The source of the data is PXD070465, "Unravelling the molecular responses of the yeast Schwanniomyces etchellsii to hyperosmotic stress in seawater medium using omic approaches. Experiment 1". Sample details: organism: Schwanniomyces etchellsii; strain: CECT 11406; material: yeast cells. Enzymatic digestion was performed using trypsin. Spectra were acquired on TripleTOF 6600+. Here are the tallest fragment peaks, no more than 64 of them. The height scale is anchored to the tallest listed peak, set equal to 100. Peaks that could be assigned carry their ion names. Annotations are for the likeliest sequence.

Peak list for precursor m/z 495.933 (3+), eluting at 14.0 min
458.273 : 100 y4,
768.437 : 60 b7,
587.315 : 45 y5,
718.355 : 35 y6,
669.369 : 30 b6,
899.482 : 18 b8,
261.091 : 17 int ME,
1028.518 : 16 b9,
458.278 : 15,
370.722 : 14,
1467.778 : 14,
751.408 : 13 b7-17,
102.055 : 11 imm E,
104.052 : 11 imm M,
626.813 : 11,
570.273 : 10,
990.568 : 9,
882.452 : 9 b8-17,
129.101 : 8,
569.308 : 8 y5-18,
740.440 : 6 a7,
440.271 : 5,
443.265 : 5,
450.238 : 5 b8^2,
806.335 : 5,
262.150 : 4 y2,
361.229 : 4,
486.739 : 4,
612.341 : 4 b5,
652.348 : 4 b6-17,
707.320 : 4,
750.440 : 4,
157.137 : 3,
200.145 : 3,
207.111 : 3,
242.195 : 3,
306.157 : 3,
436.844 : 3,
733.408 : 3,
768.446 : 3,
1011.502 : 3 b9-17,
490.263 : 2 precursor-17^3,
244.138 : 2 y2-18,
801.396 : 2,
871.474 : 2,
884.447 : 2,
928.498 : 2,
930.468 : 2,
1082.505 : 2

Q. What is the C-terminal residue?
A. That is arginine (R).

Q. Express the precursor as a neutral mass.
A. Evaluating 3 × (m/z − 1.00728) gives 1484.777 Da.

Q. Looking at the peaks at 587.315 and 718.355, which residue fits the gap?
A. For a gap of 131.040, the match is methionine (M), with residue mass 131.040.

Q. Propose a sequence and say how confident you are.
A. QVRVEGVMEPVSR [0.99]

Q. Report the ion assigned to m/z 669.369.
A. The ion b6 accounts for m/z 669.369: the first 6 residues (QVRVEG), charge 1+.

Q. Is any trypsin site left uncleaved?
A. 1 left uncut: after R3.